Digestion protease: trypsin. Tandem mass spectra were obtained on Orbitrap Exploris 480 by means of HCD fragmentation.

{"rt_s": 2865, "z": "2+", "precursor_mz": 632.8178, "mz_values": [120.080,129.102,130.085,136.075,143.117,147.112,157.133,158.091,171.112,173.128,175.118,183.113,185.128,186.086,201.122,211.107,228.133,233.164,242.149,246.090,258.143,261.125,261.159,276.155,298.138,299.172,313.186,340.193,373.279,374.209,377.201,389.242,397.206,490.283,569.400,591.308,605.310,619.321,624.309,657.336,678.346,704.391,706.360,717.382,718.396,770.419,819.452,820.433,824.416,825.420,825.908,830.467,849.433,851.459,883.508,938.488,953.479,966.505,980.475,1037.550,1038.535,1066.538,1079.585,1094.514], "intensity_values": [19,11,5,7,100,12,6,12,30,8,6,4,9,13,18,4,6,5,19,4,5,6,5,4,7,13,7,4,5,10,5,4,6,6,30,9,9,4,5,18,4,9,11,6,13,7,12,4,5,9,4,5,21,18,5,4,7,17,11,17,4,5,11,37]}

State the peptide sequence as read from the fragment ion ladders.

The neutral mass calculated from the precursor m/z 632.8178 and charge 2+ is 1263.621 Da.

y series (read from the C-terminus; start 19.018, water plus a proton):
y1 147.112: +128.094 = K
y2 276.155: +129.043 = E
y3 389.242: +113.087 = L/I
y4 490.283: +101.041 = T
y5 605.310: +115.027 = D
y6 718.396: +113.086 = L/I
y7 849.433: +131.037 = M
y8 980.475: +131.042 = M
y? 1094.514: +114.039 = a mass that would fit N, or G + G
The last y ion falls 170.11 short of MH+, which corresponds to a gap that fits A + V, or G + L/I (order open)

Reading from the N-terminal end, the b series starts at a proton (1.007):
b2 171.112: +170.105 = a gap that fits A + V, or G + L/I (order open)
b3 228.133: +57.021 = G

Joining the ladders at b 228.133 and y 980.475: 57.03 = G

Putting the steps together: [170.105 Da]GGMMLDTLEK. This is not a full sequence. Read L as L or I.

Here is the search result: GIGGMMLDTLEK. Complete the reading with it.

The gap of 170.105 is GI, calculated 170.106.
Peptide mass: 1263.620 Da (calculated).

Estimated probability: 0.99
Ions assigned: 129.10 [y1-H2O], 130.09 [y1-NH3], 143.12 [a2], 147.11 [y1], 171.11 [b2], 228.13 [b3], 246.09 [internal-GGM], 258.14 [y2-H2O], 276.16 [y2], 389.24 [y3], 490.28 [y4], 605.31 [y5], 624.31 [prec-NH3(2+)], 718.40 [y6], 849.43 [y7], 980.48 [y8], 1094.51 [y10]